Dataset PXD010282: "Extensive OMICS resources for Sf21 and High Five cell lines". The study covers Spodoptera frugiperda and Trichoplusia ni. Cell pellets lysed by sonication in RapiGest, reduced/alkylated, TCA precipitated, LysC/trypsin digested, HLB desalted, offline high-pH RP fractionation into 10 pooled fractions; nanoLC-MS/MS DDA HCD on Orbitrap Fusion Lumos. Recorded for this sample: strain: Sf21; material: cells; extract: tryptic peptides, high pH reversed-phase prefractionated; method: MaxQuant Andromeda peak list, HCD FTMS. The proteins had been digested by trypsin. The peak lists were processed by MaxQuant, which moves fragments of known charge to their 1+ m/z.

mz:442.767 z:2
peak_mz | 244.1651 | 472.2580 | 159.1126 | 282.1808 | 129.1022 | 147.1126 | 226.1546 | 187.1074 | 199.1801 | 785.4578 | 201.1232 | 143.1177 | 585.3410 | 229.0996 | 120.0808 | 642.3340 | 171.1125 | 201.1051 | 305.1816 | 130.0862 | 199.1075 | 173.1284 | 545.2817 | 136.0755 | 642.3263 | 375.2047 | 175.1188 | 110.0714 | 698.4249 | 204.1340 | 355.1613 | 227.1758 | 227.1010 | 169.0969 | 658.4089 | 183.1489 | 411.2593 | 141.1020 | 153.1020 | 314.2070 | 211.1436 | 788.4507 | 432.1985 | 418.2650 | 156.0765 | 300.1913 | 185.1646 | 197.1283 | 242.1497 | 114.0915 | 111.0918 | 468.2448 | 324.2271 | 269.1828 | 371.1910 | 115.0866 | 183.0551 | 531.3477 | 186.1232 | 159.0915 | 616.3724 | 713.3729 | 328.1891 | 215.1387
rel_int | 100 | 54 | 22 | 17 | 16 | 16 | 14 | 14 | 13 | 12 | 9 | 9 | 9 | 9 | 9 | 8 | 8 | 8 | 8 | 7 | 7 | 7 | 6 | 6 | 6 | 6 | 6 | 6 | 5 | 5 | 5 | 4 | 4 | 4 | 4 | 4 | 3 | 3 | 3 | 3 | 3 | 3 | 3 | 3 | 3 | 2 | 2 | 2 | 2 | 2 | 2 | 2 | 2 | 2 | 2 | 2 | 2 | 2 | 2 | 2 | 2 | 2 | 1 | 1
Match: VSLIPMPK
Confidence: very strong
Other contenders: none close
Modifications: none; Elemental formula: C41H73N9O10S; Calculated mass: 883.5201 Da; Backbone bonds with an ion: 7 of 7; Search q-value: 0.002; Cleavage: one end was not made by the enzyme
Peak annotations:
| m/z | ion |
|---|---|
| 129.1022 | y1-H2O |
| 130.0862 | y1-NH3 |
| 147.1126 | y1 |
| 159.1126 | a2 |
| 169.0969 | b2-H2O |
| 173.1284 | int(SL-CO) |
| 183.1489 | int(IP-CO) |
| 187.1074 | b2 |
| 199.1801 | int(LI-CO) |
| 201.1051 | int(PM-CO) |
| 201.1232 | int(SL) |
| 211.1436 | int(IP) |
| 226.1546 | y2-H2O |
| 227.1758 | int(LI) |
| 229.0996 | int(PM) |
| 244.1651 | y2 |
| 282.1808 | b3-H2O |
| 300.1913 | b3 |
| 314.2070 | int(SLI) |
| 324.2271 | int(LIP) |
| 375.2047 | y3 |
| 411.2593 | int(SLIP) |
| 472.2580 | y4 |
| 585.3410 | y5 |
| 698.4249 | y6 |
| 785.4578 | y7 |